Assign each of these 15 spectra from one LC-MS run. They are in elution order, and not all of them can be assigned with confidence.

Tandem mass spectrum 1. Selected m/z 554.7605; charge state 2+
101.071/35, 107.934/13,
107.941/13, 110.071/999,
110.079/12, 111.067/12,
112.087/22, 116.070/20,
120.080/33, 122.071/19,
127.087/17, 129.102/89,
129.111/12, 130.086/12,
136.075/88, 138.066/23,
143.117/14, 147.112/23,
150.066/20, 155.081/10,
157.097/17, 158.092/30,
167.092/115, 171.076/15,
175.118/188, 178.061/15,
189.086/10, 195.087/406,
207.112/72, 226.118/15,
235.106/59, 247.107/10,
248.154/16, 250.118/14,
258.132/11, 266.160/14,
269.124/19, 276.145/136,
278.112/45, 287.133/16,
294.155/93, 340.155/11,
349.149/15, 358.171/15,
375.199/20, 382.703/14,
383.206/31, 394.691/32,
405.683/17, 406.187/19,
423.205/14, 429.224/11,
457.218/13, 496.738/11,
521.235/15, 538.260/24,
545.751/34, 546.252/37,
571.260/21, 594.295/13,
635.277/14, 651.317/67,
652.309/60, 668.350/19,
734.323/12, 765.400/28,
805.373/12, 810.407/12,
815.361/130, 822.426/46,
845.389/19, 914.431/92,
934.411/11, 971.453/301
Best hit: unassigned

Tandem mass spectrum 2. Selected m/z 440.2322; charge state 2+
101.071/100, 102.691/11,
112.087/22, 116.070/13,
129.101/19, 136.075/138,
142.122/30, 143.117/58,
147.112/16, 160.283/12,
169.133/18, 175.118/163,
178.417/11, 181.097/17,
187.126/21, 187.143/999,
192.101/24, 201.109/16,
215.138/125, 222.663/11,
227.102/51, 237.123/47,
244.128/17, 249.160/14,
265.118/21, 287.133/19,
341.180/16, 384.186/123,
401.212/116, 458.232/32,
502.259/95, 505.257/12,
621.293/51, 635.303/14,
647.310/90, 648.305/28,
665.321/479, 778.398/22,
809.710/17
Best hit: TLYTPER, 90%
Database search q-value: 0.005
Protein: Aminopeptidase (DASC09_049120, A0AAV5QRS4)
Fragment matches:
y1 175.118
y3 401.212
y4 502.259
y5 665.321
y6 778.398
b2 215.138
y2-NH3 287.133
y3-NH3 384.186
y5-H2O 647.310
a2 187.143
int PE 227.102
int YT-CO 237.123
int YT 265.118
immonium R-NH3 112.087
immonium Y 136.075

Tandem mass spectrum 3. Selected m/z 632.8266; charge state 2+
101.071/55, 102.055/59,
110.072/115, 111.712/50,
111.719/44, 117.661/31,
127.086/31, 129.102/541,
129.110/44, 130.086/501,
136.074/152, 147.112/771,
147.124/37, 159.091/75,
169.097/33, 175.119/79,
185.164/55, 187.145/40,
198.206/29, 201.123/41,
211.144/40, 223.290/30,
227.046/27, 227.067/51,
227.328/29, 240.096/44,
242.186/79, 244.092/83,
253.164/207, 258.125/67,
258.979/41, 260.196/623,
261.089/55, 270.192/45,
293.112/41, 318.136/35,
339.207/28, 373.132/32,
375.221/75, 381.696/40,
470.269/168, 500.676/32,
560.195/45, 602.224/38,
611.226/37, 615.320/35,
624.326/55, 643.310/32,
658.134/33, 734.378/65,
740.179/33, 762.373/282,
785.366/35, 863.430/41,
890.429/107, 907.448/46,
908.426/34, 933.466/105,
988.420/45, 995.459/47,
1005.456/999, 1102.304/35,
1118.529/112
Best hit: unassigned

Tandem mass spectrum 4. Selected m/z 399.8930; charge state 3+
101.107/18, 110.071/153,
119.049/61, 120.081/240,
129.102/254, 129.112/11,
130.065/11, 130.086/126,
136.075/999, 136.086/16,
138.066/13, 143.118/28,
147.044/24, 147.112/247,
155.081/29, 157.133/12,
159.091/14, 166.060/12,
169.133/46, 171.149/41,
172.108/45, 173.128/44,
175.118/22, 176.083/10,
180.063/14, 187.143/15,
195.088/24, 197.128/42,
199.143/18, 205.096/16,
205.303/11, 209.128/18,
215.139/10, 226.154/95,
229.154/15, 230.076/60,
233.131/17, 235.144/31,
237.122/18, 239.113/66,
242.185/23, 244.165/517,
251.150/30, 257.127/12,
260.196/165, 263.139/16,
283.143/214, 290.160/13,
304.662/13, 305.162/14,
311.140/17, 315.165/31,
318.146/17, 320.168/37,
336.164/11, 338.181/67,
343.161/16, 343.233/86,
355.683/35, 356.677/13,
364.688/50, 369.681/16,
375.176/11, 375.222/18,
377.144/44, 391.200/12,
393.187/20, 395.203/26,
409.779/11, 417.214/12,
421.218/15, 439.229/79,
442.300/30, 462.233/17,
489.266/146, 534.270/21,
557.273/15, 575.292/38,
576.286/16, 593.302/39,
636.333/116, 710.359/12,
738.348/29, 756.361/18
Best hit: no confident match

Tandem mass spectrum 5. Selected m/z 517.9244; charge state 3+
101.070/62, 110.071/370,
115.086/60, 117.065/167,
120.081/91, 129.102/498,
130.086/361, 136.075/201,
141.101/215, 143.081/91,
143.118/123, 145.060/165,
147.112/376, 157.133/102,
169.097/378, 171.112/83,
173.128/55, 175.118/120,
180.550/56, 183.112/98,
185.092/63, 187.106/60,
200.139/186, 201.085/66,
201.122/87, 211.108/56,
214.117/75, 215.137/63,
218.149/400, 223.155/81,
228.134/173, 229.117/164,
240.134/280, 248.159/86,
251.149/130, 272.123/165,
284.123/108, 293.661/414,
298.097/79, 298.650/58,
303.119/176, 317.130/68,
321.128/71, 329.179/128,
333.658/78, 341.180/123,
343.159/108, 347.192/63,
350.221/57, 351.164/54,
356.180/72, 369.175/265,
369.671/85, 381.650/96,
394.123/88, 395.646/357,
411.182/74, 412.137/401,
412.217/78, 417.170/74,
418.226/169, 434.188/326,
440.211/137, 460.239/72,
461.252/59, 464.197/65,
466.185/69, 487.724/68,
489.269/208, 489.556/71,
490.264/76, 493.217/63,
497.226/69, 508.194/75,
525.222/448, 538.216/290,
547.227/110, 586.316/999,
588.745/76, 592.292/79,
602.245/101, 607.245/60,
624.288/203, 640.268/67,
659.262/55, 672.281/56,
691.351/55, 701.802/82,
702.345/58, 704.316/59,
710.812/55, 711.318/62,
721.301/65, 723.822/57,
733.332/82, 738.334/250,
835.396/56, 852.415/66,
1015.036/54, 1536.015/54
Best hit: NC[Carbamidomethyl]HIVNLDPAAEAK, 99%
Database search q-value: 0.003
Protein: GPN-loop GTPase 3 (DASC09_008090, A0AAV5QFP5)
Fragment matches:
y1 147.112
y2 218.149
y3 347.192
y4 418.226
y5 489.269
y6 586.316
y6++ 293.661
b3 412.137
b4 525.222
b5 624.288
b6 738.334
b6++ 369.671
y1-H2O 129.102
y1-NH3 130.086
y2-H2O 200.139
y2-NH3 201.122
y3-H2O 329.179
b3-H2O 394.123
b4-NH3 508.194
b6-NH3 721.301
a4 497.226
int PAA 240.134
int AAE 272.123
int DPA 284.123
int NLD 343.159
int PAAE 369.175
int C[Carbamidomethyl]HI 411.182
int NLDP 440.211
immonium H 110.071

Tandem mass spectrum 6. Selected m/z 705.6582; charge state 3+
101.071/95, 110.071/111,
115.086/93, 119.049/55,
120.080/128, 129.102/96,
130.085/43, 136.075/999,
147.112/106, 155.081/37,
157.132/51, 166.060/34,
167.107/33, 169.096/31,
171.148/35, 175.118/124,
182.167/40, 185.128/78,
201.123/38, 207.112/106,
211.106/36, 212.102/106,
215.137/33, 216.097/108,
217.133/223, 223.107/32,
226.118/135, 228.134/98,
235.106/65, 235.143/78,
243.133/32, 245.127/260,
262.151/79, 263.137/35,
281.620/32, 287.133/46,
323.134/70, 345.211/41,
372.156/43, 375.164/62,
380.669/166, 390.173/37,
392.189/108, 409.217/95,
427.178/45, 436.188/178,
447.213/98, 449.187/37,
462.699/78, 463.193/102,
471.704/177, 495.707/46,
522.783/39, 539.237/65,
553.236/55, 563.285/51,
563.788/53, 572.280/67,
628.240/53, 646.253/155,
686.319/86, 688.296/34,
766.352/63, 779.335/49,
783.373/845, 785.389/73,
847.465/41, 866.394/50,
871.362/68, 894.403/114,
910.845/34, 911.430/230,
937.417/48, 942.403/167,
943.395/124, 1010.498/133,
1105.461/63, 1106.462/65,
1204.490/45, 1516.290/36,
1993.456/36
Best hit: not identified

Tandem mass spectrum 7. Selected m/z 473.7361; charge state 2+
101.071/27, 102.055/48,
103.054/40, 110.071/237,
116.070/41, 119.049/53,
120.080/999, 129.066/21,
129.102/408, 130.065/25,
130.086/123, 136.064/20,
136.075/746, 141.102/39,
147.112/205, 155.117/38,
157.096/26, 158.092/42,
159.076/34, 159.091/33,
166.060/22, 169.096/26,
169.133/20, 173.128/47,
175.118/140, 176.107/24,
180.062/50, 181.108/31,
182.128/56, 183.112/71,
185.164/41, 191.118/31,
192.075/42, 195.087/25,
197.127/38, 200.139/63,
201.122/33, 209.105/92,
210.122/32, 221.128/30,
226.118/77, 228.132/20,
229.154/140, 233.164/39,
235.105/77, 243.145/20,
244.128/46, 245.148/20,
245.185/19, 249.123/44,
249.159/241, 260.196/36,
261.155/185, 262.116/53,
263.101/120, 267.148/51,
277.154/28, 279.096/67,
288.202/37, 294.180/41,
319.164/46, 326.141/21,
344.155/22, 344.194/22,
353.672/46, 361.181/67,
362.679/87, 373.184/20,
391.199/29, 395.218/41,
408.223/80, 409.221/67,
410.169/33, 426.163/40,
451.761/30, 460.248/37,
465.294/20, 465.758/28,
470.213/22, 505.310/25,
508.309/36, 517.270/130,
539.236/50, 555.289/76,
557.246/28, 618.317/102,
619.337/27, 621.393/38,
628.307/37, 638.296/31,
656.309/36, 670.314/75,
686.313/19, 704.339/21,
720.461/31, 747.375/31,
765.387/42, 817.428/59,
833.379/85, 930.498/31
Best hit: IYDFFNK, 95%
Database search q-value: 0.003
Protein: SNARE-binding exocyst subunit (DASC09_015120, A0AAV5QHX0)
Fragment matches:
y1 147.112
y2 261.155
y3 408.223
y4 555.289
y5 670.314
y6 833.379
b2 277.154
b5 686.313
y1-H2O 129.102
y1-NH3 130.086
y2-H2O 243.145
y2-NH3 244.128
y3-NH3 391.199
a2 249.159
int DF-CO 235.105
int FN 262.116
int DF 263.101
int YD 279.096
int DFF 410.169
int YDF 426.163
immonium F 120.080
immonium Y 136.075

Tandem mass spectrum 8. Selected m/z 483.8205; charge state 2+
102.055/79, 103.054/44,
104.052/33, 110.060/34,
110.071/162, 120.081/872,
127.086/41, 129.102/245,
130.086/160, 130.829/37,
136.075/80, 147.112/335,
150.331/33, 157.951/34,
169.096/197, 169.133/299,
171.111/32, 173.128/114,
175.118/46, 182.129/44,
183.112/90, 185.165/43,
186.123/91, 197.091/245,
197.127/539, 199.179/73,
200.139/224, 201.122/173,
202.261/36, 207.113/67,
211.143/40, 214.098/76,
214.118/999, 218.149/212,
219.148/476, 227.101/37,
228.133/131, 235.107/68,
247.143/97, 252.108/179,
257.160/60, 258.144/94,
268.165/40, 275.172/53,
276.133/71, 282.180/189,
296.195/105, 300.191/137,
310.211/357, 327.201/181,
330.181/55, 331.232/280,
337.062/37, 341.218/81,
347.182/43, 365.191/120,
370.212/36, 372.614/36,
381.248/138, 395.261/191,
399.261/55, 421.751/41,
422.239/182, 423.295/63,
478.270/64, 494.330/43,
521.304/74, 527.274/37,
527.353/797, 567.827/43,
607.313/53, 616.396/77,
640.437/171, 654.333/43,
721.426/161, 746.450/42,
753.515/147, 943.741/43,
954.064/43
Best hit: VNLIPVIAK, 90%
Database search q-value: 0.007
Protein: Septin (DASC09_051710, A0AAV5QTF7)
Fragment matches:
y1 147.112
y2 218.149
y3 331.232
y5 527.353
y6 640.437
y7 753.515
b2 214.118
b3 327.201
y1-H2O 129.102
y1-NH3 130.086
y2-H2O 200.139
y2-NH3 201.122
b2-NH3 197.091
a2 186.123
int IPV 310.211
int NLI 341.218
int PVIA 381.248
int LIPV 423.295

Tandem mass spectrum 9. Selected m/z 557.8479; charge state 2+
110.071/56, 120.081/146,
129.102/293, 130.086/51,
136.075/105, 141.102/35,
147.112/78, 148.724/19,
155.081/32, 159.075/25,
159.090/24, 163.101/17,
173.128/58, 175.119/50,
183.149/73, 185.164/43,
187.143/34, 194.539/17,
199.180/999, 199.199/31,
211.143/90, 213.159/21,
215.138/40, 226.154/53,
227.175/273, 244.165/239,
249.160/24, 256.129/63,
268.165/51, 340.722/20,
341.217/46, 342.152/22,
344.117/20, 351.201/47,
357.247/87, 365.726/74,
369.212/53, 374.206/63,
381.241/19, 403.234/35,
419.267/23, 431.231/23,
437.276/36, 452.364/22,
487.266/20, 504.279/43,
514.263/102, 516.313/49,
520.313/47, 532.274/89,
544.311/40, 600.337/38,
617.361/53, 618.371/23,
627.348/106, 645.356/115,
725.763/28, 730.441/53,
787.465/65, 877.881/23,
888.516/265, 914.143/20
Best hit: IITGPLYLPK, 95%
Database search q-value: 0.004
Protein: Endonuclease (DASC09_031080, A0AAV5QLX7)
Fragment matches:
y1 147.112
y2 244.165
y3 357.247
y4 520.313
y6 730.441
y6++ 365.726
y7 787.465
y8 888.516
b2 227.175
y1-H2O 129.102
y1-NH3 130.086
y2-H2O 226.154
a2 199.180
int GP 155.081
int TG 159.075
int PL-CO 183.149
int IT-CO 187.143
int PL 211.143
int IT 215.138
int TGP 256.129
int GPL 268.165
int ITGP 369.212
int PLY 374.206
immonium Y 136.075

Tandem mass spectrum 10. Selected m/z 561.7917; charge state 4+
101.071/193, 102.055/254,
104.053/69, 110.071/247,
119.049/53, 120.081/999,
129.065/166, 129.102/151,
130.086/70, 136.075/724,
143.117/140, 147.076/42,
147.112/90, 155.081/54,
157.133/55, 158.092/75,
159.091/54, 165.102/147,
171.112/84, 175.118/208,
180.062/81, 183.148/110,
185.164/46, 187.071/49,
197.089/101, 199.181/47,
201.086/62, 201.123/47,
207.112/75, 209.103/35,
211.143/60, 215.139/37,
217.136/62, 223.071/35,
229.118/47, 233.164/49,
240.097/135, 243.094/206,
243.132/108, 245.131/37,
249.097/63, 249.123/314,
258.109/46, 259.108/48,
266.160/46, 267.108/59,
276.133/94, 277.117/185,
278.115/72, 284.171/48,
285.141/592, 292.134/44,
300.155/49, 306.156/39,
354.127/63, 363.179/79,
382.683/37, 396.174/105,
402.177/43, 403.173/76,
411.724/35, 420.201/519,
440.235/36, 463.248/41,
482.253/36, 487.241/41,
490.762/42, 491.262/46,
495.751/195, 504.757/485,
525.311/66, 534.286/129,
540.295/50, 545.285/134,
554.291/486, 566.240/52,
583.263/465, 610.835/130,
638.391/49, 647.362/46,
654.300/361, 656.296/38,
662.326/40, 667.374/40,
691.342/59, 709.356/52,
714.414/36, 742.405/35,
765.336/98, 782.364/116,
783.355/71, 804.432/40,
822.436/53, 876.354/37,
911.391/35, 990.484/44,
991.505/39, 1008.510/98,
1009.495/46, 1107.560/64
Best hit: not identified

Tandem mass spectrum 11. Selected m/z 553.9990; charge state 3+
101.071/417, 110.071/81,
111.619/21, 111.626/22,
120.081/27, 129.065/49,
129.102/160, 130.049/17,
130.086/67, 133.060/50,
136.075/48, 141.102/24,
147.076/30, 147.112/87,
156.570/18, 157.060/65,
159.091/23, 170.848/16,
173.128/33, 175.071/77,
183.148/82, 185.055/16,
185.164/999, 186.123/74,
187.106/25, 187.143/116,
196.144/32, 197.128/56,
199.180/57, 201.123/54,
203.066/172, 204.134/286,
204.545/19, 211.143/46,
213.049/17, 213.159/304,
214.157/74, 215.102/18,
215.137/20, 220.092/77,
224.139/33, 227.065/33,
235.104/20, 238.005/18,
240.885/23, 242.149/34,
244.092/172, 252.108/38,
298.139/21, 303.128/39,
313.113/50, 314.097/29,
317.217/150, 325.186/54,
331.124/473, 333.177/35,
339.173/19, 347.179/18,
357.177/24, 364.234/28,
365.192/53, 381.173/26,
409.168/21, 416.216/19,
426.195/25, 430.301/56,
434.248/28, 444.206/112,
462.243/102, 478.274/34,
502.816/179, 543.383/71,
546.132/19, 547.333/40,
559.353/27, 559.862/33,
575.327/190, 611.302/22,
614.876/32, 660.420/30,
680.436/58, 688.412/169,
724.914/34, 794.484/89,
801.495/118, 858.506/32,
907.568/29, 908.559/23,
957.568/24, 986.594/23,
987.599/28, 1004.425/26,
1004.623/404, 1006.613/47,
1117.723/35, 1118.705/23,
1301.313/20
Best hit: none found

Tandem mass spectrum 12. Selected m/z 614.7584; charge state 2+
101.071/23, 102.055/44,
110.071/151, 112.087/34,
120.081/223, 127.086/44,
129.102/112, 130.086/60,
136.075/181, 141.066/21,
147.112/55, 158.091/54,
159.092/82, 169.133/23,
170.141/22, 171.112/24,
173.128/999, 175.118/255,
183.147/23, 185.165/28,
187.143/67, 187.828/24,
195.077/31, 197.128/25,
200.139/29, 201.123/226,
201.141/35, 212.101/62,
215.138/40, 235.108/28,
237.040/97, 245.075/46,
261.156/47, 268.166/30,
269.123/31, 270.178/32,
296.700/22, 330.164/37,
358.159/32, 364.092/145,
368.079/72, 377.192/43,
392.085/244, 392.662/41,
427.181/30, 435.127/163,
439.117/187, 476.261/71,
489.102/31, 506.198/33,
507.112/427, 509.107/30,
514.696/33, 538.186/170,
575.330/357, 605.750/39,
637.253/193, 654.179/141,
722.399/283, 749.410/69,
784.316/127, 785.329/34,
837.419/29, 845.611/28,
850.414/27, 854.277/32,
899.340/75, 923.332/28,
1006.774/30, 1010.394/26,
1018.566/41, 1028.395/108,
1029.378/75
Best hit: unidentified

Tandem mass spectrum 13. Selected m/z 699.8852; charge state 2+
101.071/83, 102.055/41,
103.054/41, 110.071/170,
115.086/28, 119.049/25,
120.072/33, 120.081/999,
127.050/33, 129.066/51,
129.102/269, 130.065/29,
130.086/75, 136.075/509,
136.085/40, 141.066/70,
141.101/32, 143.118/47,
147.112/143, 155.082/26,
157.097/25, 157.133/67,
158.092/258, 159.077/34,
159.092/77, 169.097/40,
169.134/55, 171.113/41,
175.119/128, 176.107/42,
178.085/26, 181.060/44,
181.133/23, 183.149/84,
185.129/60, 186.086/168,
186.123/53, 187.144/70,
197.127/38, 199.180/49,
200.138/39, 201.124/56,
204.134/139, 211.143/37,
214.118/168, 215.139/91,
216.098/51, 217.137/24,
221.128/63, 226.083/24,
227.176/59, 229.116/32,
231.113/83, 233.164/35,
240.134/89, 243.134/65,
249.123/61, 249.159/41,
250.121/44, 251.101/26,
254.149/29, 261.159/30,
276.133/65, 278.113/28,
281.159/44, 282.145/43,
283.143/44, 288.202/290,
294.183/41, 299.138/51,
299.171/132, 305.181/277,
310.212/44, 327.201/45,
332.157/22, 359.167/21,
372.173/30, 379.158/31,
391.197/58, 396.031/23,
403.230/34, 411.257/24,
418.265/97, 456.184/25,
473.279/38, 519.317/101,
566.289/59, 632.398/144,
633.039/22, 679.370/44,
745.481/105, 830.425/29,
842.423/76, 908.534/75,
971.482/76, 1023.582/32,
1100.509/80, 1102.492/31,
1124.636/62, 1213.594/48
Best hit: none found

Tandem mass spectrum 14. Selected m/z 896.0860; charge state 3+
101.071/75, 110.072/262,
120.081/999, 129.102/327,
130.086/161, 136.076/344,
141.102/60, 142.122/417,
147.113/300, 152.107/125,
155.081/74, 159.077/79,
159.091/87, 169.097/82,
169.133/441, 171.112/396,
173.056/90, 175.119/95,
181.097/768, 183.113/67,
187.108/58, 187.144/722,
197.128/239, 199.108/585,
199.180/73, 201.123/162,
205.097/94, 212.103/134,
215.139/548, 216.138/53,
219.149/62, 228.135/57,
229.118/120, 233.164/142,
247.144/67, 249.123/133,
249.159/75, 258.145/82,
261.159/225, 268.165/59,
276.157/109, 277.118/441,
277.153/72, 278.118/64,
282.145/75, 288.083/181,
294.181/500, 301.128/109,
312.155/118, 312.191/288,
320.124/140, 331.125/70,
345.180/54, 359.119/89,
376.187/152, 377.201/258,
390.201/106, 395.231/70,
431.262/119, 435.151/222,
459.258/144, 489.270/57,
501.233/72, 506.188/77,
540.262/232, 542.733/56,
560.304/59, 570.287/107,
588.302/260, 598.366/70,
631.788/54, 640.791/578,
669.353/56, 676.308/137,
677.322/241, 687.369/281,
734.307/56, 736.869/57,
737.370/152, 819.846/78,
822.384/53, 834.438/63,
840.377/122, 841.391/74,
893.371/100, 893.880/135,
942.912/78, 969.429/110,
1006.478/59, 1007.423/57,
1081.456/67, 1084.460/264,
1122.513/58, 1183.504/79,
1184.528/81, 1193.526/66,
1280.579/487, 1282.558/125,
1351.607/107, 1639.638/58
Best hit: unknown

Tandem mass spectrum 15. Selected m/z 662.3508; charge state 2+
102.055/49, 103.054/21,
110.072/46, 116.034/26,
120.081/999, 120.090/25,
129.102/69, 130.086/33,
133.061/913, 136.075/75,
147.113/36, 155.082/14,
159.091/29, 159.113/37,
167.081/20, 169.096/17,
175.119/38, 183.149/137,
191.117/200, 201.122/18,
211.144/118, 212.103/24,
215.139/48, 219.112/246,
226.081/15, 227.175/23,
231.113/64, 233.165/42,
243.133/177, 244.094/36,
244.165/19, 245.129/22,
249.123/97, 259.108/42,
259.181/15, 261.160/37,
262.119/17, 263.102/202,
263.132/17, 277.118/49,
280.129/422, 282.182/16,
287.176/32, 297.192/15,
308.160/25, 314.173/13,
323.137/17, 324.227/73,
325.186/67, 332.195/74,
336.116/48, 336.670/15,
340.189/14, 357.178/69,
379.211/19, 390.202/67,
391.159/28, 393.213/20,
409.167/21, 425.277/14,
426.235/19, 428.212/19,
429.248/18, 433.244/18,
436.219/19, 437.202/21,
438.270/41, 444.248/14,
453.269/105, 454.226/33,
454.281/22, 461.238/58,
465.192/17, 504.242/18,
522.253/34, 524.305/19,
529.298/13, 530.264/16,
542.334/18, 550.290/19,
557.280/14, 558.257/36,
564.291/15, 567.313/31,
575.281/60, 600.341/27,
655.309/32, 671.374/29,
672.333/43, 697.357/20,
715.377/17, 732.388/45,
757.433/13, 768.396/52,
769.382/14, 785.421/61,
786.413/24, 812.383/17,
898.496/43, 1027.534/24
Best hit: none found

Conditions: Organism(s): Saccharomycopsis capsularis. The study asks whether the tRNA-Leu(CAG) gene retained in Saccharomycopsis yeasts takes part in translation of CUG codons, which are normally read as serine. This dataset holds proteomics of S. capsularis strain CBS5638 grown vegetatively, with peptide fractions and a whole cell lysate analysed to check whether CUG sites are translated as Ser or Leu. Sample details: strain: CBS5638; material: cells; time: 3 days (vegetative growth); medium: YPD agar. The digestion used trypsin. These are HCD spectra acquired on Q Exactive.